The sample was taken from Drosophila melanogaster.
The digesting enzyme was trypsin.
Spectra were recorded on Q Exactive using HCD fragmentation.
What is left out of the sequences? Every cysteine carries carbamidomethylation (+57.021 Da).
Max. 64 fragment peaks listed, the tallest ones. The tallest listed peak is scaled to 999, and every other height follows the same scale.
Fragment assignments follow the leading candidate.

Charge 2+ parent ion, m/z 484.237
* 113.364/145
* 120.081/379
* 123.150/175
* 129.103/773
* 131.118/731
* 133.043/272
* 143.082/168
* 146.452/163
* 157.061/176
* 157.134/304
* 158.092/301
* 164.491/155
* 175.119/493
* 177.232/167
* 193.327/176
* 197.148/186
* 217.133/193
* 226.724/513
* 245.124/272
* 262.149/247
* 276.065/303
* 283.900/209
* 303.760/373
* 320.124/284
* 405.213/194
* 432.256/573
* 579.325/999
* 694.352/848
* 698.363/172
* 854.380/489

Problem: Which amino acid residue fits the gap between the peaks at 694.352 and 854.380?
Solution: Between the peaks lies a gap of 160.028, matching cysteine (C) with carbamidomethylation, for which the residue mass is 160.031.

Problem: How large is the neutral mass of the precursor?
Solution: 966.459 Da. Working: subtract the proton mass 1.00728 from the m/z, then multiply by 2.

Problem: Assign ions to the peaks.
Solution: 175.119: y1 +R, 262.149: y2 +S, 432.256: y4 +GL, 579.325: y5 +F, 694.352: y6 +D, 854.380: y7 +C, 158.092: y1-NH3, 245.124: y2-NH3, 276.065: internal CD, 320.124: internal DFG, 405.213: internal FGLS, 120.081: immonium F, 133.043: immonium C(cam)

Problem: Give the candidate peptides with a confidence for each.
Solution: LCDFGLSR, 98%

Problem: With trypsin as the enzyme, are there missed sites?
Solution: There are none.